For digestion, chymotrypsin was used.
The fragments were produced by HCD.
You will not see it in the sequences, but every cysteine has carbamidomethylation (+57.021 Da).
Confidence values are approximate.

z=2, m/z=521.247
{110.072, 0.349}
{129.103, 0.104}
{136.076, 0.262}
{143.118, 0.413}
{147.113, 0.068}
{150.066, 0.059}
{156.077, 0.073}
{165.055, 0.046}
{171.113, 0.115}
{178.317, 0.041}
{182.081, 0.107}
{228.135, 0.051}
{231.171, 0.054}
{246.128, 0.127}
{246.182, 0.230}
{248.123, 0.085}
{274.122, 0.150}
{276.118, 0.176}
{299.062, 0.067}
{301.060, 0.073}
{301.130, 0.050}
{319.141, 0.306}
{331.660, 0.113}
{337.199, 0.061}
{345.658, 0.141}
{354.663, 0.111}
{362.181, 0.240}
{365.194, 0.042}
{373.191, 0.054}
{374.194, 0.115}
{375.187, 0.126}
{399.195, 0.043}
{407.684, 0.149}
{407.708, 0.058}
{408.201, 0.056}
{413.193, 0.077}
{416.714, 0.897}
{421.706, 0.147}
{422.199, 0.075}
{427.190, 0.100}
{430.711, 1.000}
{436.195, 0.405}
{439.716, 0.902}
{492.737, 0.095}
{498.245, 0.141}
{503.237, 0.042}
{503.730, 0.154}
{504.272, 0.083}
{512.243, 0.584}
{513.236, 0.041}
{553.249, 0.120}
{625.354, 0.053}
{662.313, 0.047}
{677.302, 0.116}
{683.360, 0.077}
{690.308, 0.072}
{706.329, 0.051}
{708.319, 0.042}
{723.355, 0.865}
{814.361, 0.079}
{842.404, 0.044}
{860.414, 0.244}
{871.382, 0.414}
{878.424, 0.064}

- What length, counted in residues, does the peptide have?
  It contains 9 residues.

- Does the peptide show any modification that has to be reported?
  No, none.

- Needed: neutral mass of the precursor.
  M = (m/z − 1.00728) × 2 = 1040.479 Da.

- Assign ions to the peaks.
  y1 (182.081), y2 (319.141), y5 (677.302), y6 (814.361), y6++ (407.684), y7 (871.382), y7++ (436.195), y8++ (492.737), b2 (171.113), b3 (228.135), b4 (365.194), b7 (723.355), b7++ (362.181), b8 (860.414), b8++ (430.711), y2-H2O (301.130), y7-H2O++ (427.190), b5-NH3 (504.272), b7-NH3 (706.329), b8-H2O (842.404), b8-H2O++ (421.706), b8-NH3++ (422.199), a2 (143.118), a4 (337.199), prec-H2O++ (512.243), H immonium (110.072), Y immonium (136.076)

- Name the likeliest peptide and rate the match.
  {"GLGHRSDHY": "99%"}

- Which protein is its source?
  Beta-defensin 1 (DEFB1, P60022), residues 27 to 35.